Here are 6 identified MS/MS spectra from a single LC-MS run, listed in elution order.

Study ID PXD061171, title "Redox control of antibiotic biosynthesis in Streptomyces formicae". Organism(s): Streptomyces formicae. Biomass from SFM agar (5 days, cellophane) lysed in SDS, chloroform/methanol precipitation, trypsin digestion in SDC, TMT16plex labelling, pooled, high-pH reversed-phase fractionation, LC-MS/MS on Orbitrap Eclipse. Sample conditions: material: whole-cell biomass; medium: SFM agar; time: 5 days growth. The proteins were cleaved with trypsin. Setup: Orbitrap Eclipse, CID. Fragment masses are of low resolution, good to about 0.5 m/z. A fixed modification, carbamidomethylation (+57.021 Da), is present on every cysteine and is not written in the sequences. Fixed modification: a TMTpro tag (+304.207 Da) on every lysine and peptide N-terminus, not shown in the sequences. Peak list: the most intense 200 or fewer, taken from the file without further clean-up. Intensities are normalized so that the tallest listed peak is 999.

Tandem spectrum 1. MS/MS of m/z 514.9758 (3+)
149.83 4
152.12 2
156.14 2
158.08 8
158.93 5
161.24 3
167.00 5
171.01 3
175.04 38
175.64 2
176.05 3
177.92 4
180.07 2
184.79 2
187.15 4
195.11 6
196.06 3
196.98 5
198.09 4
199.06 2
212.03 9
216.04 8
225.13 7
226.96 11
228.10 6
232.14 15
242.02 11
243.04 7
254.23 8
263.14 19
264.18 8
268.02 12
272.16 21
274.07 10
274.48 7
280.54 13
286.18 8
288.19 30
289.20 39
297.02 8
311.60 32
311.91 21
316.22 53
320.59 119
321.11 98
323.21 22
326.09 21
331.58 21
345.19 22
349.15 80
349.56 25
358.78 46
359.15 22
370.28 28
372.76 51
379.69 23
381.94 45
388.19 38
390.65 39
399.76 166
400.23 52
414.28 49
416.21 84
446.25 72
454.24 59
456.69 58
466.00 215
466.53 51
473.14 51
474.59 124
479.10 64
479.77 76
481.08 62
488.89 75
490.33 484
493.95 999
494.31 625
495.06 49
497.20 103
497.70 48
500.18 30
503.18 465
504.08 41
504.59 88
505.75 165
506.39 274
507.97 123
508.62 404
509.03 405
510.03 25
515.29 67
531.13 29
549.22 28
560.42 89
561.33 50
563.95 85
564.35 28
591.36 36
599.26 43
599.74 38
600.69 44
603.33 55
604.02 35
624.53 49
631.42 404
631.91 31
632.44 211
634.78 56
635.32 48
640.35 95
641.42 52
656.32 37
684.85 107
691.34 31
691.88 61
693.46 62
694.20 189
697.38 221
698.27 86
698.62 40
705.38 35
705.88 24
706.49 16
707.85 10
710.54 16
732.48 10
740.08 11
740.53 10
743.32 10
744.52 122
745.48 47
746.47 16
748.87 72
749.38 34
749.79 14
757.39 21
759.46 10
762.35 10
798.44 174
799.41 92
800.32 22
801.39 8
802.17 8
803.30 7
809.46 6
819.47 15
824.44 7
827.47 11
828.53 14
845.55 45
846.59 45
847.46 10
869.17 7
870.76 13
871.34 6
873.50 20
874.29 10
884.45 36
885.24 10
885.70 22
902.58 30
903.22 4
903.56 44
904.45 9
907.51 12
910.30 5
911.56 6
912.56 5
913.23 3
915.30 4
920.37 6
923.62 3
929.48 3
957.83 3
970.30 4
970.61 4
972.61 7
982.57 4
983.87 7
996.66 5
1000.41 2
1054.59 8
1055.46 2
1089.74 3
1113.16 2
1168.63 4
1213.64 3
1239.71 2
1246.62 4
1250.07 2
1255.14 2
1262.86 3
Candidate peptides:
1. ALAALTGHSAAVR at M+1 - 99%
Molecular formula: C61[13C]7H117N19[15N]2O19
Intensity explained: 29%
Explained peaks: 175.04 = y1, 320.59 = y6^2+, 345.19 = y3, 349.15 = y7^2+, 399.76 = y8^2+, 416.21 = y4, 503.18 = y5, 504.08 = y5 isotope, 509.03 = precursor-H2O^3+, 560.42 = b3, 563.95 = b9^2+, 631.42 = b4, 640.35 = y6, 641.42 = y6 isotope, 684.85 = b12^2+, 697.38 = y7, 698.27 = y7 isotope, 744.52 = b5, 745.48 = b5 isotope, 798.44 = y8, 799.41 = y8 isotope, 845.55 = b6, 902.58 = b7

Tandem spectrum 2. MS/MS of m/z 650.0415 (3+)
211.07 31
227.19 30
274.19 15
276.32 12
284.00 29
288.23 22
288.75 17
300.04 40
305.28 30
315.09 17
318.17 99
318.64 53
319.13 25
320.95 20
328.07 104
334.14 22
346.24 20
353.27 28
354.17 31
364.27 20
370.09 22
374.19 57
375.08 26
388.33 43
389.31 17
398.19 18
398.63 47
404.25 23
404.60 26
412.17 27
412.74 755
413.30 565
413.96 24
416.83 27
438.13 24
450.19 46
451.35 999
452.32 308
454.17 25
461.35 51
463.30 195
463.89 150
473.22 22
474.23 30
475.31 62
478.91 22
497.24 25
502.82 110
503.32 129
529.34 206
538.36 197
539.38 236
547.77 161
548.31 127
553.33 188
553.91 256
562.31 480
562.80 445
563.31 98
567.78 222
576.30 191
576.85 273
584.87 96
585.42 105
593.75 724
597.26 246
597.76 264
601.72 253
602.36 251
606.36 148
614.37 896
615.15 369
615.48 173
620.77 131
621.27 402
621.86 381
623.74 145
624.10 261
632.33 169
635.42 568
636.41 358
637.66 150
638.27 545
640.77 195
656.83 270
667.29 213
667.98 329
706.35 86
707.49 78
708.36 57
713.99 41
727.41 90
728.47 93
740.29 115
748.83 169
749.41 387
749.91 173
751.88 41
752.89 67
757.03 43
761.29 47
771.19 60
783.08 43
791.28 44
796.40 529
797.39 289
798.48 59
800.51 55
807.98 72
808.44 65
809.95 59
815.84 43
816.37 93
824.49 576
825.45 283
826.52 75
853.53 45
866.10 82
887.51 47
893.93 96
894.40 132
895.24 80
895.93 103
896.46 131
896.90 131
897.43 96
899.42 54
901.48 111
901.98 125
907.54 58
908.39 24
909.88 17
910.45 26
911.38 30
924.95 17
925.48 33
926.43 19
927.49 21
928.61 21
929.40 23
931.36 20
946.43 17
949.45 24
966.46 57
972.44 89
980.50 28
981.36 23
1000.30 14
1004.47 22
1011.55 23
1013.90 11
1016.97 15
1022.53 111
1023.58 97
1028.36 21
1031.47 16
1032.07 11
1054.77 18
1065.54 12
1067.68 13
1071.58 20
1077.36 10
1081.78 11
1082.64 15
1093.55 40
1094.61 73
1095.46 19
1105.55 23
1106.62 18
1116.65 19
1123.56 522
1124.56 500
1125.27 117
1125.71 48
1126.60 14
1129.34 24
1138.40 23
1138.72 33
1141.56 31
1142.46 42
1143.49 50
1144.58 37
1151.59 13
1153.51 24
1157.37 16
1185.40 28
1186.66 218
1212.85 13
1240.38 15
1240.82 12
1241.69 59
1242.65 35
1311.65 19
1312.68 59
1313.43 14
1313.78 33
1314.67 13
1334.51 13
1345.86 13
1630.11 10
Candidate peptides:
1. YLNTPETPIYK at M+1 - 99%
Molecular formula: C79[13C]14H145N15[15N]4O25
Intensity explained: 30%
Explained peaks: 412.74 = y4^2+, 451.35 = y1, 452.32 = y1 isotope, 463.30 = y5^2+, 502.82 = b6-H2O^2+, 553.33 = a2 or b7-H2O^2+, 562.31 = b7^2+, 576.30 = y7^2+, 614.37 = y2, 667.29 = b9^2+ or a3, 727.41 = y3, 748.83 = b10^2+, 796.40 = b4, 797.39 = b4 isotope, 824.49 = y4, 825.45 = y4 isotope, 907.54 = y5-H2O, 908.39 = y5-H2O isotope, 925.48 = y5, 926.43 = y5 isotope, 1004.47 = b6-H2O, 1022.53 = b6, 1105.55 = b7-H2O, 1106.62 = b7-H2O isotope, 1123.56 = b7, 1151.59 = y7

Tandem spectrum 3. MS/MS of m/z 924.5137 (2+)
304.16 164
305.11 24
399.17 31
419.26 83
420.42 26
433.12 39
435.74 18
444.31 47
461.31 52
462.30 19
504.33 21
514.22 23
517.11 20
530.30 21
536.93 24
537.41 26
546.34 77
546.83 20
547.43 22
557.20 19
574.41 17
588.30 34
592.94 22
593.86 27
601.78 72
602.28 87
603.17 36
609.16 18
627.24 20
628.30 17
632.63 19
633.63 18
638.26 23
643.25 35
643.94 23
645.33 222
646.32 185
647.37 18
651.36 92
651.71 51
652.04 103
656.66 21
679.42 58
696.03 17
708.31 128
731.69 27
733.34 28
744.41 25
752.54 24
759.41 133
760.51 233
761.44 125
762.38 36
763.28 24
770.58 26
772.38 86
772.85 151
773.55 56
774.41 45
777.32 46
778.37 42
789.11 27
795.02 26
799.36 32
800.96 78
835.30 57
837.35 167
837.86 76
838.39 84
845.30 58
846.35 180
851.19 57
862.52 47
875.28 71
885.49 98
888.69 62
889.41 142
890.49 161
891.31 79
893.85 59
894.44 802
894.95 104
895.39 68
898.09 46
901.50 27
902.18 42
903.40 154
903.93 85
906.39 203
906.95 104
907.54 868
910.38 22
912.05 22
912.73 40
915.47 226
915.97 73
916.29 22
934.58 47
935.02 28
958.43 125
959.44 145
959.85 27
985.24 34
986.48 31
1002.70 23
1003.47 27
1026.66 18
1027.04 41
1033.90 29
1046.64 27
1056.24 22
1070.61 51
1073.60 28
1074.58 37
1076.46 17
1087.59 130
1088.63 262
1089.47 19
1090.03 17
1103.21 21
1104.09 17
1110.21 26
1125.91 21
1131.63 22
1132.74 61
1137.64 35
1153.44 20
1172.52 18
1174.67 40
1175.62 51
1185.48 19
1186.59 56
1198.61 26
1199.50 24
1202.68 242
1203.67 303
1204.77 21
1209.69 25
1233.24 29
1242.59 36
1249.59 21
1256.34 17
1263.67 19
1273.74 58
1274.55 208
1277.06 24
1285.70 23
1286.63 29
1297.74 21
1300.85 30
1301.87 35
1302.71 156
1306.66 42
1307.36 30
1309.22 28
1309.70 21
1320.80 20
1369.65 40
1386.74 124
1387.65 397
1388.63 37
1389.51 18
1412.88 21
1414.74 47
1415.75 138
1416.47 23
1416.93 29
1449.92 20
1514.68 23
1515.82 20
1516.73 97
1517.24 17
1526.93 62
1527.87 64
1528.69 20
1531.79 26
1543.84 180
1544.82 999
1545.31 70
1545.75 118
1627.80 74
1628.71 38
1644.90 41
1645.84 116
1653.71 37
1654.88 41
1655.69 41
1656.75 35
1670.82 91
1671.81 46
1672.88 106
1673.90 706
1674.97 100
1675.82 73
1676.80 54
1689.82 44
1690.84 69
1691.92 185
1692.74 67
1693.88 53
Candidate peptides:
1. RLGEELAEVIEER at M+1 - 99%
Molecular formula: C73[13C]7H136N20[15N]2O27
Intensity explained: 15%
Explained peaks: 304.16 = y2, 433.12 = y3, 461.31 = b1, 462.30 = b1 isotope, 574.41 = b2, 645.33 = y5, 651.36 = b9^2+, 760.51 = b4, 761.44 = b4 isotope, 772.38 = b11^2+, 889.41 = b5, 958.43 = y8, 1073.60 = b7, 1087.59 = y9, 1198.61 = y10-H2O, 1202.68 = b8, 1369.65 = y12-NH3, 1386.74 = y12, 1414.74 = b10, 1543.84 = b11, 1672.88 = b12

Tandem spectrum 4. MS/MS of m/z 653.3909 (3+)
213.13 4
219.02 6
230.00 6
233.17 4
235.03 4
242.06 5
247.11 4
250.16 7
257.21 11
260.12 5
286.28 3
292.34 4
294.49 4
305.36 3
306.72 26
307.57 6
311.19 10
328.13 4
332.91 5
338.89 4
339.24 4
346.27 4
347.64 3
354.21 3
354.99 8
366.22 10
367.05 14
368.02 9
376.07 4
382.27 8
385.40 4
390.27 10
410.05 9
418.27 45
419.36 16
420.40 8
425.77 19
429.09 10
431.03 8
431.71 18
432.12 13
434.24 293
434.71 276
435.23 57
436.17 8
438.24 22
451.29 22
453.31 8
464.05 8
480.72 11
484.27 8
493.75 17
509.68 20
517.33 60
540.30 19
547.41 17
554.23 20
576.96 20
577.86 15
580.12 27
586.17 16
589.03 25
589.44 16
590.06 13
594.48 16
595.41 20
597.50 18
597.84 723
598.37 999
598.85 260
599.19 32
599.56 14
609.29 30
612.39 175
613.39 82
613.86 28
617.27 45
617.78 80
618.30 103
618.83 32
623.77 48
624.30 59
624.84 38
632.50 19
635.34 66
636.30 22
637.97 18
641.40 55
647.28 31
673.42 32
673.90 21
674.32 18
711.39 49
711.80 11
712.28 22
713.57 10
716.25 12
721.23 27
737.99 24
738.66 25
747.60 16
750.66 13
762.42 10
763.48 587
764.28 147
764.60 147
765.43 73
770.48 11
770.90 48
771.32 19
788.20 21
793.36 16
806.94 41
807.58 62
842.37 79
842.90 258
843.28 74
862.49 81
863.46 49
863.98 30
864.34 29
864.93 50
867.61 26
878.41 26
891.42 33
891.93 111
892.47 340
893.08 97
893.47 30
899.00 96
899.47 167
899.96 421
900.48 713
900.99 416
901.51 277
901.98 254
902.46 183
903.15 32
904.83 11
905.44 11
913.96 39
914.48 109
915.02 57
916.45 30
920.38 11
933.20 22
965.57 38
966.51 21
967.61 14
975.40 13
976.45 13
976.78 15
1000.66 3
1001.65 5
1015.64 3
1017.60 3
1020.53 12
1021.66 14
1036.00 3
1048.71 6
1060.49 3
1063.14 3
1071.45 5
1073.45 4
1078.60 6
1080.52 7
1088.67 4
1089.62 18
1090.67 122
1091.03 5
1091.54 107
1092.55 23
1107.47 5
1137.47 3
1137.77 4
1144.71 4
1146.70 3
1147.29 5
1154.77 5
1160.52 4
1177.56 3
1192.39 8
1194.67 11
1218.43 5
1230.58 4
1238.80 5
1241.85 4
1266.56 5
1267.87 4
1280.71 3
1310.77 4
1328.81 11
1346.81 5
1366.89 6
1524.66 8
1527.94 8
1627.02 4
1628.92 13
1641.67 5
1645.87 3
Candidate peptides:
1. LVMDVIDRVPGLAVR at M+1 - 99%
Molecular formula: C81[13C]7H154N22[15N]2O23S
Intensity explained: 29%
Explained peaks: 306.72 = y6^2+, 418.27 = b1, 419.36 = b1 isotope, 434.24 = y8^2+, 517.33 = b2, 595.41 = y6-NH3, 597.84 = y11^2+, 612.39 = y6, 613.39 = y6 isotope, 673.42 = b9^2+, 711.39 = y7, 721.23 = y13^2+, 763.48 = b4, 806.94 = b12^2+, 842.90 = b13^2+, 862.49 = b5, 863.46 = b5 isotope, 867.61 = y8, 892.47 = b14^2+, 1090.67 = b7

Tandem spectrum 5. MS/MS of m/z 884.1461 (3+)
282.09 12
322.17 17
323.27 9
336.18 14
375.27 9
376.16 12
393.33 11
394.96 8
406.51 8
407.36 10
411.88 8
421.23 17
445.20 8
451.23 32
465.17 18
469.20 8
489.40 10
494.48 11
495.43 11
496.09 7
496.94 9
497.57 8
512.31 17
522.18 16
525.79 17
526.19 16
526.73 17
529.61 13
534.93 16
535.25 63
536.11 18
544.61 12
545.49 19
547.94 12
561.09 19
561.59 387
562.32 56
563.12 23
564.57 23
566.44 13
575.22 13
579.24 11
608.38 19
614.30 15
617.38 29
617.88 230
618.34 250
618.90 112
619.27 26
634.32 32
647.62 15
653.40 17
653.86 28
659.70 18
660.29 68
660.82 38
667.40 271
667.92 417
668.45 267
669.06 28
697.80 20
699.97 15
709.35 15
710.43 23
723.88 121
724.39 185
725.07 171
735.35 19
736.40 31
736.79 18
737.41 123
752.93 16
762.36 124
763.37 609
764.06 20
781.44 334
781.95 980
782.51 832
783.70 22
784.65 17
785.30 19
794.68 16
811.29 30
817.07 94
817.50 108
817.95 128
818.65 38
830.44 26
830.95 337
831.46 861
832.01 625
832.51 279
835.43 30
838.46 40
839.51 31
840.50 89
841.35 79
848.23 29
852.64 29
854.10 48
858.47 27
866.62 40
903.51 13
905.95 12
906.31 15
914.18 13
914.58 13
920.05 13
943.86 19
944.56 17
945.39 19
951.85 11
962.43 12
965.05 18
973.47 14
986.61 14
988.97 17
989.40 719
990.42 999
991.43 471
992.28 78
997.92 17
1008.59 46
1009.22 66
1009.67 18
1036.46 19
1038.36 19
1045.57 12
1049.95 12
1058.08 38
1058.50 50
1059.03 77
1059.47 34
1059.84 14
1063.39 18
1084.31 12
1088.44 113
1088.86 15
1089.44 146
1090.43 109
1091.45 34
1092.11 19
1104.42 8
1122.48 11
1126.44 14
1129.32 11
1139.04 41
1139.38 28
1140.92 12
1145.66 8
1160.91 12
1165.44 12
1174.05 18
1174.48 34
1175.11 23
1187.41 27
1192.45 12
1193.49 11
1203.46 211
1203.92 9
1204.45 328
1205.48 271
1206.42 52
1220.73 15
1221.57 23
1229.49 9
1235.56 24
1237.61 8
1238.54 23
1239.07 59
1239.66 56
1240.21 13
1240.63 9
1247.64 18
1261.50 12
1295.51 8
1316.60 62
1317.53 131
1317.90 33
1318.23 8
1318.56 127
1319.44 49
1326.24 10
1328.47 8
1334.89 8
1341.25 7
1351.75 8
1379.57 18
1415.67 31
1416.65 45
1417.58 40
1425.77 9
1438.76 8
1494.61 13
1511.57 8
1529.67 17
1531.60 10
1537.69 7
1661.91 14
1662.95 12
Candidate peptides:
1. AHDVLPIAIVLDVPEEVCAER at M+1 - 99%
Molecular formula: C111[13C]7H194N28[15N]2O36S
Intensity explained: 33%
Explained peaks: 535.25 = y4, 536.11 = y4 isotope, 561.59 = b8^2+, 618.34 = b9^2+, 634.32 = y5, 667.40 = b10^2+, 724.39 = b11^2+, 763.37 = y6, 781.95 = b12^2+, 831.46 = b13^2+, 840.50 = b5, 989.40 = y8, 1008.59 = b16^2+, 1058.08 = b17^2+, 1088.44 = y9, 1203.46 = y10, 1316.60 = y11, 1415.67 = y12

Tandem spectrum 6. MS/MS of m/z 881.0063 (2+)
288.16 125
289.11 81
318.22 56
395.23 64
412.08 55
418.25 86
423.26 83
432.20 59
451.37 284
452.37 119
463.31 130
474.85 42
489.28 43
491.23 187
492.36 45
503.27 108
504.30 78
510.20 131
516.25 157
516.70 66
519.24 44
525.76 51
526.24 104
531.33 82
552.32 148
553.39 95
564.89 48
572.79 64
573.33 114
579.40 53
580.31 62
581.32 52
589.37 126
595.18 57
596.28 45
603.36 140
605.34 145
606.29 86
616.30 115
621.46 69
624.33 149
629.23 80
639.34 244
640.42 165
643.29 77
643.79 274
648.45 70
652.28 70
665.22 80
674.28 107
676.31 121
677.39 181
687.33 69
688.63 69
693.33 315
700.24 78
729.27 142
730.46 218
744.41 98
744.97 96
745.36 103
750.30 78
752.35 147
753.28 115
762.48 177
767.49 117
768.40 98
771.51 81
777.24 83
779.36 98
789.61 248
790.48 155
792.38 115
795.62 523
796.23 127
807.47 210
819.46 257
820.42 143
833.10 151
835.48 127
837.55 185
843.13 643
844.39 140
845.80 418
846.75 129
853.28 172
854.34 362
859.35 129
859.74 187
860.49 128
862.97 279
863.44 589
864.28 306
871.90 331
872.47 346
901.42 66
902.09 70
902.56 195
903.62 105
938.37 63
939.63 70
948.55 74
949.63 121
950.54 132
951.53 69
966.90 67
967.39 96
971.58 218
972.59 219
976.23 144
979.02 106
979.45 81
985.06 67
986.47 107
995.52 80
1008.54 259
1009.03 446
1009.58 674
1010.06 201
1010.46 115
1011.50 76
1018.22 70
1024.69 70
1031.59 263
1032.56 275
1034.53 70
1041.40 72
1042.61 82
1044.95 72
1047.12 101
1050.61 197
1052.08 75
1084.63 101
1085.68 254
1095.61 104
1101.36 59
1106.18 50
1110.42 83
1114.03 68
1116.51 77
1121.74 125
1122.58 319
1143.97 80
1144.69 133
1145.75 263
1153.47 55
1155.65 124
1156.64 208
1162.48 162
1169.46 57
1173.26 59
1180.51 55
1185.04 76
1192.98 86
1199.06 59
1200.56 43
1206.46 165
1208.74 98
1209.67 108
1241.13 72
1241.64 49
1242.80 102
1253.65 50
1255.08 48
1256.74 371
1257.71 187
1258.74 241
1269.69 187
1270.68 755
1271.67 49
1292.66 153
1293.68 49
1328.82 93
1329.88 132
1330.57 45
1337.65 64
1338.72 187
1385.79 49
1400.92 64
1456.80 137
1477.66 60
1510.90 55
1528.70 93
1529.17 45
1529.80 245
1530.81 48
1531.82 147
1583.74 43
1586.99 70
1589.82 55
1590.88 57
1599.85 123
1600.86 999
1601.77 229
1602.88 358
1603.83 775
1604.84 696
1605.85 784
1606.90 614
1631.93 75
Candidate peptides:
1. WNALLELLAAEGR at M+1 - 85%
Molecular formula: C74[13C]7H131N19[15N]2O22
Intensity explained: 12%
Explained peaks: 432.20 = y4, 463.31 = a1, 491.23 = b1, 492.36 = b1 isotope, 503.27 = y5, 605.34 = b2, 616.30 = y6, 648.45 = a3, 676.31 = b3, 729.27 = y7, 771.51 = b4-H2O, 789.61 = b4, 790.48 = b4 isotope, 871.90 = precursor-H2O^2+, 872.47 = precursor-NH3^2+, 902.56 = b5, 903.62 = b5 isotope, 971.58 = y9, 1031.59 = b6, 1084.63 = y10, 1144.69 = b7, 1155.65 = y11, 1269.69 = y12, 1328.82 = b9, 1510.90 = b11-H2O